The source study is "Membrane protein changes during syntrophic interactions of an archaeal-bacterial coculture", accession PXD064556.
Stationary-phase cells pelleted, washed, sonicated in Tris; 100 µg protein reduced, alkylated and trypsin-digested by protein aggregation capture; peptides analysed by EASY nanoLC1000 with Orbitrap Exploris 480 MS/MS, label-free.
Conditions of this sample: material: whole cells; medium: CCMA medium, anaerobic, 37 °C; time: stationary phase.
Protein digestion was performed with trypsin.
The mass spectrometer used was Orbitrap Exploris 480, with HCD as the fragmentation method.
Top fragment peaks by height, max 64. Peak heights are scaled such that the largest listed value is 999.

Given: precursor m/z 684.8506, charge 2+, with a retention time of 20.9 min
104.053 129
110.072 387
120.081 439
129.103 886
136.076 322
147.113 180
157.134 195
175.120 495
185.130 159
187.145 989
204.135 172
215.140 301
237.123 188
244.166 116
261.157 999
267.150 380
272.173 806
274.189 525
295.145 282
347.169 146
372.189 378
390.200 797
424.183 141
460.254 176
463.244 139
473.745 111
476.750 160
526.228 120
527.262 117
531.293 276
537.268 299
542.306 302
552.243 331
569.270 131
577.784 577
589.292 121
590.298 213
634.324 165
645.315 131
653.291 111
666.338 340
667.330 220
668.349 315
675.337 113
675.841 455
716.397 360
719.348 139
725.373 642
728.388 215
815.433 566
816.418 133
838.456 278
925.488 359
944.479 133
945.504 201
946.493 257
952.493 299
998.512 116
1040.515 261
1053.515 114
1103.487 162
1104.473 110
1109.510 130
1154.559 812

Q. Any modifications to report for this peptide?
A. None to report.

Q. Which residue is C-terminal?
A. Arginine, written R.

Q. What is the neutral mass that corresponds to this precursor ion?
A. Evaluating 2 × (m/z − 1.00728) gives 1367.687 Da.

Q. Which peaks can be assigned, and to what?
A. 175.120 y1, 347.169 y3, 460.254 y4, 531.293 y5, 668.349 y6, 725.373 y7, 838.456 y8, 925.488 y9, 463.244 y9(2+), 1040.515 y10, 1154.559 y11, 577.784 y11(2+), 634.324 y12(2+), 215.140 b2, 569.270 y11-17(2+), 187.145 a2, 675.841 p-18(2+), 110.072 imm H

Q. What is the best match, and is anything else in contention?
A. TINDSLGHALGDR, firm